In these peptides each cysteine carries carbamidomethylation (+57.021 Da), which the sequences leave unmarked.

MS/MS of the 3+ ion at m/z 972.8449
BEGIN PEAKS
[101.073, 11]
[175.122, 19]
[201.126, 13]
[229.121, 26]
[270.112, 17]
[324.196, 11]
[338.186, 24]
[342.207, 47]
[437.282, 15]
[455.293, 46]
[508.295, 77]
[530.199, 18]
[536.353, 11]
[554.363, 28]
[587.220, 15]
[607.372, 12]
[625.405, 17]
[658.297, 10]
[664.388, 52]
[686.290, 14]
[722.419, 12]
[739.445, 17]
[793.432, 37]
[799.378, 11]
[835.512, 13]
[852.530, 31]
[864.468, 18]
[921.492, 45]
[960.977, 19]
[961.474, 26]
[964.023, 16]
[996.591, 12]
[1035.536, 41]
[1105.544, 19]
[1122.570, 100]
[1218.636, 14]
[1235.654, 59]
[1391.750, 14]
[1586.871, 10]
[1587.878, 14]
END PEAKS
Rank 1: EVLLVANIGSPGDMEGVISNGAEGVGLYR - 99%
PTMs: none
Monoisotopic mass: 2915.4699 Da
Matched intensity: 90%
Backbone bonds with an ion: 19 of 28
Order taken from the database: E1-V2, G9-S10, P11-E15, G16-V17, G24-V25, G26-L27
Peak labels: 1122.570 y11, 508.295 y4, 1235.654 y12, 664.388 y6, 342.207 b3, 455.293 b4, 921.492 y9, 1035.536 y10, 793.432 y7, 852.530 b8, 554.363 b5, 229.121 b2, 961.474 y19^2 13C, 338.186 y2, 175.122 y1, 1105.544 y11-17, 960.977 y19^2, 864.468 y8, 530.199 internal PGDME, 270.112 internal PGD, 625.405 b6, 739.445 b7, 587.220 internal PGDMEG, 437.282 b4-18, 1391.750 y14, 1218.636 y12-17, 835.512 b8-17, 201.126 a2, 722.419 b7-17, 996.591 b10, 536.353 b5-18, 324.196 b3-18

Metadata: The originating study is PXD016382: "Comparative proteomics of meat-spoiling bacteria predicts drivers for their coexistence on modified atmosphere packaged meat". Recorded for this sample: material: bacterial cells; medium: meat simulation medium; time: exponential growth phase. Digest: trypsin. Setup: Q Exactive HF-X, HCD.